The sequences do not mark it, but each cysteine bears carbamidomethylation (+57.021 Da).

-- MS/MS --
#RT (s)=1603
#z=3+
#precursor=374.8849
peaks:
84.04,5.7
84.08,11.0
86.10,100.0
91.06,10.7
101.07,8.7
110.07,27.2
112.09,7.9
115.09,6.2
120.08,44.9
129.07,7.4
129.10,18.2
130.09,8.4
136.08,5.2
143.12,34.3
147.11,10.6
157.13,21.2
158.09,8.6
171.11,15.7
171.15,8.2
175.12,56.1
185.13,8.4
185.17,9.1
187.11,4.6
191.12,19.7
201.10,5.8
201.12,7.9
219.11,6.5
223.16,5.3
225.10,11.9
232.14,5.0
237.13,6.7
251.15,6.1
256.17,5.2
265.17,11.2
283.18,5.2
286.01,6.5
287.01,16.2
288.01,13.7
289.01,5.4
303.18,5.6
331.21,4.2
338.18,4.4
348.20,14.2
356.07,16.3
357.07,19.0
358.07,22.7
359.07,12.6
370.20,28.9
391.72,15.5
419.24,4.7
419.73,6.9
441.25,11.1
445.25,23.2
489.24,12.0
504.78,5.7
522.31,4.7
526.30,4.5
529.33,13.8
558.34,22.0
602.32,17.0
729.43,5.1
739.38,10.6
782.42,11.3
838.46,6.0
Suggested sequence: AGLVSHLAAAGR
How sure: 99%
Not ruled out: -
PTMs: none | Molecular formula: C48H83N17O14 | Mass error: +2.1 ppm | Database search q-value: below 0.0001 | Protein's organism: Frankia alni | Residues the ladder does not order: none
Matched peaks: 86.10 = imm L/I, 101.07 = a2, 110.07 = imm H, 112.09 = imm R-NH3, 129.07 = b2, 158.09 = y1-NH3, 175.12 = y1, 232.14 = y2, 303.18 = y3, 338.18 = internal SHL, 348.20 = y7²⁺, 391.72 = y8²⁺, 441.25 = y9²⁺, 445.25 = y5, 526.30 = y11²⁺, 558.34 = y6, 782.42 = y8

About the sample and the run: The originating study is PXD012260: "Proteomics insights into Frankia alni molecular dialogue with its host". The analysed material came from Frankia alni ACN14a. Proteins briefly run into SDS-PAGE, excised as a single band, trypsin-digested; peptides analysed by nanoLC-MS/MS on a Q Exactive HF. Conditions of this sample: strain: ACN14a. The proteins were cleaved with trypsin.